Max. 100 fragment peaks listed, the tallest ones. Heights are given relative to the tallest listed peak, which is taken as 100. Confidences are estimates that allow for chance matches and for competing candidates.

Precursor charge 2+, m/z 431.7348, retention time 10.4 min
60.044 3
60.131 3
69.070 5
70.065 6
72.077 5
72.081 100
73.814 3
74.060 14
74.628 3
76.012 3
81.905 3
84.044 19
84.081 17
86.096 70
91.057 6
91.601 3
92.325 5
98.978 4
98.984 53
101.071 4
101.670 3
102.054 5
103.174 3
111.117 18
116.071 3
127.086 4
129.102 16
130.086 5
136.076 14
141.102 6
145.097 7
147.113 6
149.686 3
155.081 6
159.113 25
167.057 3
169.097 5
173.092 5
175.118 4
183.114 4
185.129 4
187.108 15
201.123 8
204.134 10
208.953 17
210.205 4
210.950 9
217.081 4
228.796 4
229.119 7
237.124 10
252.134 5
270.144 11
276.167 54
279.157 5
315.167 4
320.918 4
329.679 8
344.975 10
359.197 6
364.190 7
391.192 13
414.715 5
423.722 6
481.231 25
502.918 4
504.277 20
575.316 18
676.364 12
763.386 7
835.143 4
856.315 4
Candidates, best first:
1. VSTAIDTR (confident, 99%)
PTMs: none
Formula: C35H63N11O14
Calculated mass: 861.4556 Da
Share of listed intensity explained: 54%
Cleavages seen: 7 of 7
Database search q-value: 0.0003
Precursor neutral mass: 861.455 Da
Order not shown by the fragments: none
Annotated peaks:
- 60.04: imm(S)
- 72.08: imm(V)
- 74.06: imm(T)
- 86.10: imm(L/I)
- 145.10: int TA-CO
- 155.08: int TA-H2O
- 159.11: a2
- 169.10: b2-H2O
- 173.09: int TA
- 175.12: y1
- 185.13: int AI
- 187.11: b2
- 201.12: int ID-CO
- 217.08: int DT
- 229.12: int ID
- 270.14: b3-H2O
- 276.17: y2
- 279.16: y5-H2O²⁺
- 329.68: y6-H2O²⁺
- 359.20: b4
- 391.19: y3
- 504.28: y4
- 575.32: y5
- 676.36: y6
- 763.39: y7

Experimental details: Recorded for this sample: organism: Arabidopsis thaliana; strain: Columbia; material: native 2D gel piece of submerged culture medium; genotype: wild type; medium: B5 liquid medium with 1% sucrose; extract: in-gel Lys-C/trypsin digest. The protease here was trypsin. Measured on Q Exactive (HCD).